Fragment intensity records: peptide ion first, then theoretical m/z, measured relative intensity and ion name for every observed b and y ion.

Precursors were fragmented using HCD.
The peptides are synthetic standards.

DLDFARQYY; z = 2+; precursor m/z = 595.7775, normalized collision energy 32
* 182.08 0.250 = y1
* 229.12 0.380 = b2
* 344.15 0.250 = b3
* 345.14 0.090 = y2
* 473.20 0.030 = y3
* 629.30 0.190 = y4
* 700.34 0.460 = y5
* 718.35 0.130 = b6
* 846.41 0.290 = b7
* 847.41 0.680 = y6
* 962.44 1.000 = y7
* 1009.47 0.120 = b8

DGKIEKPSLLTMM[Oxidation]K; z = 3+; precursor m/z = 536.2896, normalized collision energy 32
* 147.11 0.571 = y1
* 173.06 0.086 = b2
* 294.15 0.457 = y2
* 301.15 0.457 = b3
* 320.16 0.057 = y5^2
* 384.72 0.171 = b7^2
* 414.23 0.771 = b4
* 425.19 0.343 = y3
* 468.75 0.686 = y8^2
* 484.77 0.143 = b9^2
* 526.24 1.000 = y4
* 532.80 0.400 = y9^2
* 541.32 0.114 = b10^2
* 543.28 0.657 = b5
* 591.84 0.143 = b11^2
* 597.32 0.200 = y10^2
* 639.32 0.714 = y5
* 653.86 0.543 = y11^2
* 657.36 0.114 = b12^2
* 671.37 0.257 = b6
* 717.91 0.057 = y12^2
* 746.42 0.057 = y13^2
* 752.40 0.257 = y6
* 839.44 0.286 = y7
* 855.46 0.057 = b8
* 936.49 0.628 = y8
* 968.54 0.057 = b9
* 1064.58 0.057 = y9
* 1081.63 0.029 = b10

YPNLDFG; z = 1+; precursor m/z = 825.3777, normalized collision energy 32
* 223.11 0.160 = y2
* 261.12 0.820 = b2
* 338.13 0.050 = y3
* 375.17 1.000 = b3
* 488.25 0.330 = b4
* 603.28 0.890 = b5
* 662.31 0.420 = y6
* 750.35 0.110 = b6

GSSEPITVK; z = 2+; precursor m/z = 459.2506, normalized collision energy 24
* 145.06 0.170 = b2
* 147.11 0.040 = y1
* 232.09 0.010 = b3
* 246.18 0.030 = y2
* 279.19 0.130 = y5^2
* 347.23 0.070 = y3
* 361.14 0.050 = b4
* 387.22 0.110 = y7^2
* 430.74 0.060 = y8^2
* 460.31 0.020 = y4
* 557.37 1.000 = y5
* 686.41 0.150 = y6
* 773.44 0.490 = y7

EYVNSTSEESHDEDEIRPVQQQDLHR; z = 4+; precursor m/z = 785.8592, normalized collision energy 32
* 175.12 0.333 = y1
* 293.11 0.590 = b2
* 312.18 0.038 = y2
* 392.18 0.077 = b3
* 425.26 0.397 = y3
* 540.29 0.051 = y4
* 560.80 0.038 = y9^2
* 638.85 0.090 = y10^2
* 668.35 0.038 = y5
* 672.33 0.179 = y16^3
* 695.39 0.526 = y11^2
* 701.34 0.244 = y17^3
* 744.35 0.154 = y18^3
* 759.91 0.397 = y12^2
* 782.34 0.026 = b20^3
* 787.37 0.141 = y19^3
* 796.41 0.038 = y6
* 816.38 0.718 = y20^3
* 817.42 0.205 = y13^2
* 850.06 0.628 = y21^3
* 867.72 0.141 = b22^3
* 879.07 0.795 = y22^3
* 881.95 0.295 = y14^2
* 906.06 0.167 = b23^3
* 917.09 1.000 = y23^3
* 939.46 0.551 = y15^2
* 950.11 0.397 = y24^3
* 1004.46 0.026 = y25^3
* 1007.99 0.359 = y16^2
* 1051.50 0.474 = y17^2
* 1116.03 0.308 = y18^2
* 1120.59 0.115 = y9
* 1180.55 0.141 = y19^2
* 1224.06 0.308 = y20^2
* 1274.59 0.115 = y21^2
* 1318.10 0.064 = y22^2

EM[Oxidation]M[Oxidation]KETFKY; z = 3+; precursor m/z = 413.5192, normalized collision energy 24
* 182.08 0.460 = y1
* 229.13 0.060 = y3^2
* 276.61 0.040 = b4^2
* 277.09 0.050 = b2
* 279.65 0.220 = y4^2
* 310.18 0.390 = y2
* 341.13 0.080 = b5^2
* 344.17 0.060 = y5^2
* 408.22 0.530 = y6^2
* 457.24 0.920 = y3
* 481.74 0.960 = y7^2
* 529.24 0.290 = b8^2
* 552.22 0.030 = b4
* 555.25 0.250 = y8^2
* 558.29 1.000 = y4
* 681.26 0.040 = b5
* 687.33 0.160 = y5

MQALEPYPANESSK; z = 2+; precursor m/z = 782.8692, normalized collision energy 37
* 147.11 0.070 = y1
* 234.14 0.060 = y2
* 260.11 0.820 = b2
* 321.18 0.090 = y3
* 331.14 0.770 = b3
* 366.68 0.020 = y7^2
* 444.23 0.040 = b4
* 450.22 0.050 = y4
* 564.26 0.160 = y5
* 635.30 0.050 = y6
* 732.35 1.000 = y7
* 895.42 0.100 = y8
* 992.47 0.370 = y9
* 1121.51 0.040 = y10
* 1234.59 0.020 = y11
* 1305.63 0.040 = y12

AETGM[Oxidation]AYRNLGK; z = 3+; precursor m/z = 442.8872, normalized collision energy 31
* 147.11 0.338 = y1
* 201.09 0.785 = b2
* 204.13 0.615 = y2
* 302.13 0.015 = b3
* 317.22 0.108 = y3
* 375.72 0.062 = y6^2
* 411.24 0.261 = y7^2
* 431.26 0.062 = y4
* 484.75 0.246 = y8^2
* 513.26 0.615 = y9^2
* 563.79 1.000 = y10^2
* 628.31 0.138 = y11^2
* 750.43 0.354 = y6
* 821.46 0.615 = y7
* 968.50 0.046 = y8
* 1025.52 0.092 = y9

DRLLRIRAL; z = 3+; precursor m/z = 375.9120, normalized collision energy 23
* 132.10 0.429 = y1
* 203.14 0.071 = y2
* 272.14 0.143 = b2
* 314.72 0.071 = y5^2
* 327.71 0.500 = b5^2
* 359.24 0.214 = y3
* 371.26 0.357 = y6^2
* 385.22 0.500 = b3
* 427.80 0.929 = y7^2
* 472.32 0.643 = y4
* 497.82 1.000 = b8^2

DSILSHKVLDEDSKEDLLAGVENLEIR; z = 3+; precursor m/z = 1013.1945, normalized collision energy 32
* 175.12 0.350 = y1
* 203.07 0.050 = b2
* 288.20 0.200 = y2
* 316.15 0.200 = b3
* 429.23 0.040 = b4
* 530.33 0.050 = y4
* 644.37 0.090 = y5
* 653.33 0.070 = b6
* 676.84 0.050 = b12^2
* 720.35 0.070 = b13^2
* 773.42 0.230 = y6
* 781.42 0.190 = b7
* 784.40 0.110 = b14^2
* 843.46 0.060 = y15^2
* 848.92 0.150 = b15^2
* 872.48 0.150 = y7
* 880.49 0.140 = b8
* 906.44 0.260 = b16^2
* 929.51 0.870 = y8
* 962.98 0.220 = b17^2
* 965.49 0.040 = y17^2
* 993.57 0.110 = b9
* 1000.54 1.000 = y9
* 1019.52 0.180 = b18^2
* 1055.04 0.150 = b19^2
* 1079.55 0.090 = y19^2
* 1108.60 0.120 = b10
* 1113.63 0.420 = y10
* 1133.08 0.040 = b21^2
* 1193.13 0.050 = y21^2
* 1226.71 0.200 = y11
* 1237.64 0.070 = b11
* 1254.63 0.050 = b23^2
* 1261.66 0.080 = y22^2
* 1341.74 0.220 = y12
* 1352.67 0.110 = b12
* 1361.72 0.050 = y24^2
* 1439.70 0.050 = b13
* 1470.78 0.170 = y13

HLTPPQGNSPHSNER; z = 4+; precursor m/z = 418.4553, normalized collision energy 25
* 175.12 0.133 = y1
* 225.13 0.084 = b4^2
* 251.15 0.229 = b2
* 273.66 0.036 = b5^2
* 321.65 0.108 = y5^2
* 352.20 0.747 = b3
* 370.18 0.385 = y6^2
* 408.19 0.096 = y11^3
* 413.69 0.193 = y7^2
* 418.20 0.795 = y3
* 440.54 0.024 = y12^3
* 449.25 0.385 = b4
* 470.72 0.048 = y8^2
* 499.23 1.000 = y9^2
* 505.24 0.241 = y4
* 546.30 0.036 = b5
* 563.26 0.229 = y10^2
* 611.78 0.289 = y11^2
* 642.30 0.096 = y5
* 739.35 0.277 = y6
* 826.38 0.036 = y7
* 997.44 0.024 = y9

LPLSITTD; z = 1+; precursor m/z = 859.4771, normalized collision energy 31
* 211.14 0.738 = b2
* 235.09 0.092 = y2
* 324.23 0.369 = b3
* 336.14 0.169 = y3
* 411.26 1.000 = b4
* 524.34 0.338 = b5
* 536.26 0.046 = y5
* 625.39 0.200 = b6
* 726.44 0.046 = b7
* 746.39 0.277 = y7